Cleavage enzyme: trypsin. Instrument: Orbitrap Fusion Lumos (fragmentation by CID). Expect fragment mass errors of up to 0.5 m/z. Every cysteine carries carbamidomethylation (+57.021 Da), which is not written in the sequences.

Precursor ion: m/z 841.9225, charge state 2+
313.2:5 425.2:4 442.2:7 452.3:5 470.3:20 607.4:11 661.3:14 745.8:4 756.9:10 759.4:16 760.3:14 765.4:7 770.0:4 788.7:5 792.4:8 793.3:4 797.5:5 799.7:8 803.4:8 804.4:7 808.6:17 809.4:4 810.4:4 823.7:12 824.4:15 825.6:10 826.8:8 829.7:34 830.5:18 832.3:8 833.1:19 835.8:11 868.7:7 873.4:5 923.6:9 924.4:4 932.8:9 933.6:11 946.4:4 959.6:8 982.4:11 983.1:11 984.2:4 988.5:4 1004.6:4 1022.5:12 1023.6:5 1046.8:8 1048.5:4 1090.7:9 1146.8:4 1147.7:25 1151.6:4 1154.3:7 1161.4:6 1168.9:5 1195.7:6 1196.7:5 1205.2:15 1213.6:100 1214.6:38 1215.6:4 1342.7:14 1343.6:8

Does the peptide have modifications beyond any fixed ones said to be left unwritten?
Modifications to report: none.

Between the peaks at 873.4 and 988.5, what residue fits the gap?
With a residue mass of 115.0, aspartate (D) matches the gap of 115.1.

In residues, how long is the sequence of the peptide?
It contains 16 residues.

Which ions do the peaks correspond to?
661.3 -> y6, 873.4 -> y8, 988.5 -> y9, 1213.6 -> y11, 607.4 -> y11²⁺, 1342.7 -> y12, 756.9 -> y14²⁺, 470.3 -> b5, 810.4 -> b8, 923.6 -> b9, 1022.5 -> b10, 1151.6 -> b11, 759.4 -> b15²⁺, 1195.7 -> y11-H2O, 452.3 -> b5-H2O, 1004.6 -> b10-H2O, 313.2 -> a4, 442.2 -> a5, 792.4 -> b8-H2O or y15²⁺, 833.1 -> precursor-H2O²⁺, 924.4 -> b9+i, 1023.6 -> b10+i, 1214.6 -> y11+i, 1343.6 -> y12+i

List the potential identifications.
VAGLEPQDLVEAHGTF
Chance of being right: 99%

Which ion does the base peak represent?
m/z: 1213.6 | Ion: y11 | Description: the last 11 residues (PQDLVEAHGTF), charge 1+

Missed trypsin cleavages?
Count: 0.

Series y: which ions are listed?
y6, y8, y9, y11, y12 and y14.